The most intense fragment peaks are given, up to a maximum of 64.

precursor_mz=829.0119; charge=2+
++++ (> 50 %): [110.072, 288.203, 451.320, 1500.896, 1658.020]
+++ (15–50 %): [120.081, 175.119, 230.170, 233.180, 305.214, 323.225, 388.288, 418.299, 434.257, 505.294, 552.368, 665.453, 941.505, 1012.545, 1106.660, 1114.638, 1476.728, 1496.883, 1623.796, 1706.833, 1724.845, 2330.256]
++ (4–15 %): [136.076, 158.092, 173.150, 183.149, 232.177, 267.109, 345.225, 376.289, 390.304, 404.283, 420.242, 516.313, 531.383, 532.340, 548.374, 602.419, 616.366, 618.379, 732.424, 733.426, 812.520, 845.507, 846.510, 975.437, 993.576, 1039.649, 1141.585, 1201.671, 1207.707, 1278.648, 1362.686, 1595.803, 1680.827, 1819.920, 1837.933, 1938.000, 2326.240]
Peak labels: 451.320 y1 +K(tmtpro), 552.368 y2 +T, 665.453 y3 +L, 812.520 y4 +F, 1039.649 y6 +NL, 434.257 b1 +(tmtpro)-E, 505.294 b2 +A, 618.379 b3 +L, 732.424 b4 +N, 845.507 b5 +L, 120.081 imm(F), 305.214 cleaved tag
Shortlist: {"(tmtpro)-EALNLFLTK(tmtpro)": "99%"}
Mods: a TMTpro tag on the N-terminus and a TMTpro tag on K9 | Calculated mass: 1656.0107 Da | Explained intensity: 22% | From protein: Myb-binding protein 1A (MYBBP1A, A0A9F5IQL3) | Location: 1007-1015 | Residues whose order the peaks leave open: none

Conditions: The sample was obtained from Python bivittatus. Recorded for this sample: material: heart ventricle tissue; mixed: pooled feeding timepoints (TMT multiplex). Proteolysis: trypsin. Acquisition instrument: Q Exactive HF-X. The peak lists were processed by MaxQuant, which moves fragments of known charge to their 1+ m/z.